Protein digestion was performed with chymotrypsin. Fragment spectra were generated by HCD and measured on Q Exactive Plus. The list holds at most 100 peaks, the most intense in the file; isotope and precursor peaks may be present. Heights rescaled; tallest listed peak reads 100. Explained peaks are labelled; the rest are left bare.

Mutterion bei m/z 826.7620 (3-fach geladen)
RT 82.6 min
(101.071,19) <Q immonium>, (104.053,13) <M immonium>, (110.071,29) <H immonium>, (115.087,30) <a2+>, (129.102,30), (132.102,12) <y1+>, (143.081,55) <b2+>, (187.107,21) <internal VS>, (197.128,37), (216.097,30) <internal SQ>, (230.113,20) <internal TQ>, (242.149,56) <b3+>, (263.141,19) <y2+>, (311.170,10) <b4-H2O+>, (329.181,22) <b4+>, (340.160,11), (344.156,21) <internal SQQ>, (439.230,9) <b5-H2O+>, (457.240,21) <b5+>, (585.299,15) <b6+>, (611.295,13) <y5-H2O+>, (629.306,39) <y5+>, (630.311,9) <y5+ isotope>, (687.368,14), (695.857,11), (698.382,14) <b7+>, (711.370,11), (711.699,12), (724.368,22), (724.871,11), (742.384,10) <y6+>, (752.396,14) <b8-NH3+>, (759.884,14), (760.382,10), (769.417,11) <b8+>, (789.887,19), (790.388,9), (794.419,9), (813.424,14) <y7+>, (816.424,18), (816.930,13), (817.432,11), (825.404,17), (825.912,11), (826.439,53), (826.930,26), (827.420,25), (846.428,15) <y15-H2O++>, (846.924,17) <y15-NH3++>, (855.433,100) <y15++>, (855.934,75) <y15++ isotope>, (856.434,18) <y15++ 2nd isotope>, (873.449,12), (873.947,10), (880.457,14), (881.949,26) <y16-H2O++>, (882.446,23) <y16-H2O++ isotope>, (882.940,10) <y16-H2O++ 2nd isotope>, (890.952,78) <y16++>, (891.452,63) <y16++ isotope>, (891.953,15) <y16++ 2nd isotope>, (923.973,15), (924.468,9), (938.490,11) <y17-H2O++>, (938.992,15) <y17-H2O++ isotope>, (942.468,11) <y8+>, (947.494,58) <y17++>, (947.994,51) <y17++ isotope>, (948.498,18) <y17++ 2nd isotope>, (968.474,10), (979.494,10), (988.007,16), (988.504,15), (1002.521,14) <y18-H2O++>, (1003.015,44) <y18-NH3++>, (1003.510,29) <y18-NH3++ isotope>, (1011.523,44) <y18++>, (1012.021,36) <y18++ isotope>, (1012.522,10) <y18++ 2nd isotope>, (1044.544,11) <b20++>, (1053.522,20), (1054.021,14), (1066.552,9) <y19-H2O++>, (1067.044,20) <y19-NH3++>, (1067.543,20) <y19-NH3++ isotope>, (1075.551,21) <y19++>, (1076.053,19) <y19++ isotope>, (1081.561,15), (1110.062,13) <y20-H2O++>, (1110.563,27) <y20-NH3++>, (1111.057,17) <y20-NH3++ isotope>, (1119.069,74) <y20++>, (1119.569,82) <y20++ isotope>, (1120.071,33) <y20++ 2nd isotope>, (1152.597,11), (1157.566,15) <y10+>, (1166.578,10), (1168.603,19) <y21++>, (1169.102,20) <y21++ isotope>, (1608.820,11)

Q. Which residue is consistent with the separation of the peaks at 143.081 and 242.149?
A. Gap: 99.068 | Match: valine (V) | Residue mass: 99.068

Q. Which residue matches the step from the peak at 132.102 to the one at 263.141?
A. A difference of 131.039 is observed; it matches methionine (M), residue mass 131.040.

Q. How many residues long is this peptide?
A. Length: 23 residues.

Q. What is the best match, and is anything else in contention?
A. AAVSQQLAPREGISQEALHTQML
How sure: 99%
Alternative assignments: n/a

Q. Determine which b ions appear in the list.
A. b2, b3, b4, b5, b6, b7, b8 and b20.

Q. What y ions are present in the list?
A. y1, y2, y5, y6, y7, y8, y10, y15, y16, y17, y18, y19, y20 and y21.

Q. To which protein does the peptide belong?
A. Talin-1 (TLN1, Q9Y490), residues 1681 to 1703.